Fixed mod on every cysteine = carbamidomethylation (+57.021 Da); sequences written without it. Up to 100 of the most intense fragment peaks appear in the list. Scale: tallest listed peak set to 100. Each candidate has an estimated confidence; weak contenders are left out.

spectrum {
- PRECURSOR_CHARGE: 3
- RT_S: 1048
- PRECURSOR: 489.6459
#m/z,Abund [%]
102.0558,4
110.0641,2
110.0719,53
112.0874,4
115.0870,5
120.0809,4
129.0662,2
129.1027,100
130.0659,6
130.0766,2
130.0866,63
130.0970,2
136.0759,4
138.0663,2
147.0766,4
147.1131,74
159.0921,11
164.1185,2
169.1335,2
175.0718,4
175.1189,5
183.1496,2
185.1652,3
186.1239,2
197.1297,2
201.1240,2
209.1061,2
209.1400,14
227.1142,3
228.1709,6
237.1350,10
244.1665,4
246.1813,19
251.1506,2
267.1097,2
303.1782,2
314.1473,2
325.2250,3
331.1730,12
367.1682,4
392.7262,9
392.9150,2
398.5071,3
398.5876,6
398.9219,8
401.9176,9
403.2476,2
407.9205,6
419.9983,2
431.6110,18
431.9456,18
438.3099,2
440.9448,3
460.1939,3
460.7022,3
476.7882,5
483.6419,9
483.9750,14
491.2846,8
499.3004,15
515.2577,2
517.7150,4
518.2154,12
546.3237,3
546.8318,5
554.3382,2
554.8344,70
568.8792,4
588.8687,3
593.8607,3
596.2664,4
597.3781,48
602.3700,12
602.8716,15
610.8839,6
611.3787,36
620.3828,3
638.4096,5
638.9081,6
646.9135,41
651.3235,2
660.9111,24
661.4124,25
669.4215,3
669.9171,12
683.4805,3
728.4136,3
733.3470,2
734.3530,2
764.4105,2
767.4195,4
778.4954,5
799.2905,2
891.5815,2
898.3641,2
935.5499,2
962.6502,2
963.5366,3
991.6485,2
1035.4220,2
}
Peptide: SSRPSLRPVKIVK, almost certain, 99%
Mods: none | Chemical formula: C65H119N21O17 | Monoisotopic mass: 1465.9093 Da | Precursor mass error: +4.5 ppm | Bonds covered: 7 of 12 | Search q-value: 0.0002 | Protein: Vitellogenin A (VgA, A0A1L5LBJ0) | Residues: 1254-1266 | Residues whose order the peaks leave open: P4-S5, L6-R7, P8-K10
Fragment annotation:
112.09 → imm R-NH3
129.10 → y1-H2O
130.09 → y1-NH3
147.08 → a2
147.11 → y1
175.07 → b2
228.17 → y2-H2O
246.18 → y2
303.18 → a3
314.15 → b3-NH3
325.23 → internal PVK
331.17 → b3
392.73 → b7++
438.31 → internal PVKI
483.64 → prec-H2O+++
483.98 → prec-H2O+++ iso1
515.26 → b5
546.32 → b10-NH3++
554.83 → b10++
568.88 → y10++
602.37 → b11-H2O++
602.87 → b11-H2O++ iso1
611.38 → b11++
660.91 → b12++
661.41 → b12++ iso1
683.48 → y6
767.42 → b7-NH3
963.54 → b9-NH3

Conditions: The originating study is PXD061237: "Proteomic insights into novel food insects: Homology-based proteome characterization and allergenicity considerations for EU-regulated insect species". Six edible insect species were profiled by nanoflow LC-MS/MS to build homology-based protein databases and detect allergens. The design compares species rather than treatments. Digestion enzyme: trypsin. Instrument of acquisition: Q Exactive HF.